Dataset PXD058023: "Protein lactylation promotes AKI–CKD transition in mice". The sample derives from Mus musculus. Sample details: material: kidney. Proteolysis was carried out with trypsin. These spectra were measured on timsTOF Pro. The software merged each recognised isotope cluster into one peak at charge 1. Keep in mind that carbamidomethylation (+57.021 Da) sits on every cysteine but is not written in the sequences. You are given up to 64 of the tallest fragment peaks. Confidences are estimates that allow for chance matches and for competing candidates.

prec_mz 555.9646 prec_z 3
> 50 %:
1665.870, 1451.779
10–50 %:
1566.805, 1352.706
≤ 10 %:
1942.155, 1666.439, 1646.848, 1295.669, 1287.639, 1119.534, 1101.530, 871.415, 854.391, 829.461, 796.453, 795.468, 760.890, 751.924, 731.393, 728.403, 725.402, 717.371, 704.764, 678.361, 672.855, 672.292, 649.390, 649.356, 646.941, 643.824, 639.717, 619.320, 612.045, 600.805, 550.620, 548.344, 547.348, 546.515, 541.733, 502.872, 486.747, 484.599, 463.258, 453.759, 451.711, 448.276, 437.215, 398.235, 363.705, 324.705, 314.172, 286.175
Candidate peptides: {"VDVGKDQEFTVK(hib)SK": "80%", "VDVGKDQEFTVKSK(hib)": "10%"}
From protein: Filamin-A (Flna, Q8BTM8) | Location: 983-996 | Measured neutral mass: 1664.872 Da
Labelled peaks (best match): 448.276 = y3 | 547.348 = y4 | 324.705 = y5^2 | 795.468 = y6 | 398.235 = y6^2 | 1295.669 = y10 | 1352.706 = y11 | 1451.779 = y12 | 484.599 = y12^3 | 1566.805 = y13 | 314.172 = b3 | 871.415 = b8 | 1119.534 = b10 | 854.391 = b8-NH3 | 1101.530 = b10-H2O | 600.805 = b11-H2O^2 | 286.175 = a3 | 1665.870 = precursor